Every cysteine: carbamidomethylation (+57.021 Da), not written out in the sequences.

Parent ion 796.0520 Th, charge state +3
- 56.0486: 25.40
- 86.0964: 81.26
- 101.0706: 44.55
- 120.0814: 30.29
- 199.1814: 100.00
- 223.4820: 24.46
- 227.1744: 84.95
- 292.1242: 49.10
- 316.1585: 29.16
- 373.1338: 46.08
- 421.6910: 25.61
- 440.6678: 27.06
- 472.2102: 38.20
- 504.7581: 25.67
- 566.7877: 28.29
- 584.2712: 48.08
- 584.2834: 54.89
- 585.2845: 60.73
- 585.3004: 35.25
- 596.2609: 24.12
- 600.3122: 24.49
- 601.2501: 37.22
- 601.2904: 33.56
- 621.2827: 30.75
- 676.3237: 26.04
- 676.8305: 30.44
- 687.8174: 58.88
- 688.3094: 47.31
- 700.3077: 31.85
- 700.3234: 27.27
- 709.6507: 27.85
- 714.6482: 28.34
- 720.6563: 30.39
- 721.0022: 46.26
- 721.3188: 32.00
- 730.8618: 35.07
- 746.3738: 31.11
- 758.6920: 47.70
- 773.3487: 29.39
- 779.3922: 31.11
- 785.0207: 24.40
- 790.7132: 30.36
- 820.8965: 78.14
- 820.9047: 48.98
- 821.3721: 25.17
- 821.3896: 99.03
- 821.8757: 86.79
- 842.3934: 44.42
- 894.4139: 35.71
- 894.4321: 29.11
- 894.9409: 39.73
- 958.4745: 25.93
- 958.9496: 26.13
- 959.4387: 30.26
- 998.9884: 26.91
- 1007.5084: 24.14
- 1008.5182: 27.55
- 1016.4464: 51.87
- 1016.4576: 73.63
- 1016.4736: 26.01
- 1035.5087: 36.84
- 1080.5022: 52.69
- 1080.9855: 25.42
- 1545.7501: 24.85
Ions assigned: no assignments
Peptide call: no reliable match

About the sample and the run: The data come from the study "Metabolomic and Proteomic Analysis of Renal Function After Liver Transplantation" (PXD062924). Organism: Homo sapiens. Experimental condition: run type: pooled QC; method: iterative MS/MS, 8 µl injection, HSA/immunoglobulin depleted. Proteolytic enzyme: trypsin. Ion dissociation was performed by CID.